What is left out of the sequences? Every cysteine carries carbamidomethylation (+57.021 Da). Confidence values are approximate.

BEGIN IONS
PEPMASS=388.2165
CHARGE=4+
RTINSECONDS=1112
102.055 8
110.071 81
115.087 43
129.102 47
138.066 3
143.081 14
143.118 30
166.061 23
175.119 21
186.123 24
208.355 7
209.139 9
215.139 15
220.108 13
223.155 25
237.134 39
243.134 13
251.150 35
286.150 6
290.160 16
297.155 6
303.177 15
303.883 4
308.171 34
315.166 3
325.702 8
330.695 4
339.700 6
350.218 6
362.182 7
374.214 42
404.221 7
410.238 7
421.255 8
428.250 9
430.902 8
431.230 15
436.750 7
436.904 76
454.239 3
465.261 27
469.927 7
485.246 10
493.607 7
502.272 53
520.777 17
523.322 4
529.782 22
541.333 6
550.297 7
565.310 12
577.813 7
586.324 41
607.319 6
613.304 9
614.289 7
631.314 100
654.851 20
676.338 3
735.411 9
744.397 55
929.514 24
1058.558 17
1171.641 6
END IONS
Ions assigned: 175.12 is y1 | 303.18 is y2 | 374.21 is y3 | 502.27 is y4 | 631.31 is y5 | 744.40 is y6 | 436.75 is y7++ | 929.51 is y8 | 465.26 is y8++ | 1058.56 is y9 | 529.78 is y9++ | 1171.64 is y10 | 586.32 is y10++ | 654.85 is y11++ | 436.90 is y11+++ | 469.93 is y12+++ | 493.61 is y13+++ | 143.08 is b2 | 286.15 is y2-NH3 | 485.25 is y4-NH3 | 613.30 is y5-H2O | 614.29 is y5-NH3 | 520.78 is y9-H2O++ | 577.81 is y10-NH3++ | 115.09 is a2 | 186.12 is internal GK | 209.14 is internal VH-CO | 215.14 is internal LE-CO | 223.16 is internal HL-CO | 237.13 is internal VH | 243.13 is internal LE | 251.15 is internal HL | 297.16 is internal EGK-H2O | 308.17 is internal AVH | 315.17 is internal EGK | 350.22 is internal VHL | 421.26 is internal AVHL | 428.25 is internal LEGK | 102.06 is immonium E | 110.07 is immonium H
Candidate: AAVHLEGKIEQAQR [99%]
Modifications: none
Source protein: Vinculin (VCL, P18206)
Protein's organism: Homo sapiens
Neutral mass: 1548.837 Da
Stretches of unproven order: none

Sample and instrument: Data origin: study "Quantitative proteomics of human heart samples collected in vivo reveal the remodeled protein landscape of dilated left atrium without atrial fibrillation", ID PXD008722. The sample originates from Homo sapiens. Sample details: material: right atrium biopsy; clinical group: mitral valve regurgitation; fraction: 2. Digested with trypsin. The instrument was Q Exactive, and the fragmentation method was HCD.